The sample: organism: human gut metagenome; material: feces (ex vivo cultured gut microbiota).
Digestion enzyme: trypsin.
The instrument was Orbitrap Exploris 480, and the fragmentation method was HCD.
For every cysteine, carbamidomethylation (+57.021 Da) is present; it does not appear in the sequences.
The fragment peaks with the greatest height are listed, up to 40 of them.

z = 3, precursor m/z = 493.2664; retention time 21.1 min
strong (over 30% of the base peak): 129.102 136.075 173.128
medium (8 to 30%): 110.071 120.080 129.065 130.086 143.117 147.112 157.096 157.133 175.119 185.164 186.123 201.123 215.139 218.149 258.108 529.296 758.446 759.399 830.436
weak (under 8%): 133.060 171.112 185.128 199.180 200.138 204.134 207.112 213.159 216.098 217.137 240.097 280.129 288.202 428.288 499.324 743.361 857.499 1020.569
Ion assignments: y1-18 129.10; y1-17 130.09; imm. Y 136.08; y1 147.11; a2 173.13; y2-18 200.14; b2 201.12; y2 218.15; y5 529.30; y7 758.45; y8 857.50; y9 1020.57
Putative peptide: TVEQYVTKPVDAK - 99%
Modifications: none
Molecular formula: C66H108N16O22
Calculated monoisotopic mass: 1476.7824 Da
Explained intensity: 55%
Backbone bonds with an ion: 7 of 12
Measured neutral mass: 1476.777 Da
Cleavage: one end was not made by the enzyme